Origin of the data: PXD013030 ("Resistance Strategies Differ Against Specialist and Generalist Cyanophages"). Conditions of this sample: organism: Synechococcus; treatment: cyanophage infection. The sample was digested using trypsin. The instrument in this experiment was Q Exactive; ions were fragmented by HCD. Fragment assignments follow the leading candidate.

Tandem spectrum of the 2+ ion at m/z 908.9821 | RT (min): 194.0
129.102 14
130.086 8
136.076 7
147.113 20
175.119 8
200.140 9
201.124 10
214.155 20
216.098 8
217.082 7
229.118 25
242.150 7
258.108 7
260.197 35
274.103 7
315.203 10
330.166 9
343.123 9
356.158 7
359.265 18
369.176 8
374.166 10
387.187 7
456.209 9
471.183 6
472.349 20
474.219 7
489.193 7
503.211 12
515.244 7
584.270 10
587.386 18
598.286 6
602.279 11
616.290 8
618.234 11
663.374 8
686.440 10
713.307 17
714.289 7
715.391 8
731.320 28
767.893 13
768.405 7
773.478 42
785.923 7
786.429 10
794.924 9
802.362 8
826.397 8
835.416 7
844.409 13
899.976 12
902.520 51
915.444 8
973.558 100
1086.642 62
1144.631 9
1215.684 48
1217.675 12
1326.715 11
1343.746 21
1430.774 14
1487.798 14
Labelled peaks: 973.558 y9 | 1086.642 y10 | 902.520 y8 | 1215.684 y11 | 773.478 y7 | 260.197 y2 | 731.320 b7 | 229.118 b2 | 1343.746 y12 | 472.349 y4 | 147.113 y1 | 359.265 y3 | 713.307 b7-H2O | 129.102 y1-H2O | 1430.774 y13 | 1487.798 y14 | 844.409 b8 | 899.976 p-H2O^2 | 602.279 b6 | 1326.715 y12-NH3 | 374.166 int TGSQ | 201.124 a2 | 584.270 b6-H2O | 786.429 y15-H2O^2 iso1 | 686.440 y6 | 456.209 b5-H2O | 330.166 b3 | 794.924 y15^2 | 826.397 b8-H2O | 915.444 b9 | 369.176 b4-H2O | 130.086 y1-NH3 | 216.098 int SQ | 663.374 y12-H2O^2 | 474.219 b5 | 217.082 int DT | 258.108 int QE | 274.103 int DTG | 714.289 b7-NH3 | 387.187 b4 | 785.923 y15-H2O^2
Candidate: IDTGSQELAESVDLVIK, almost certain, 99%
Modifications: none
Chemical formula: C78H133N19O30
Calculated monoisotopic mass: 1815.9466 Da
Precursor mass error: +1.7 ppm
Explained intensity: 78%
Bonds covered: 14 of 16
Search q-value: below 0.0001
Residues the ladder does not order: I1-D2, V12-D13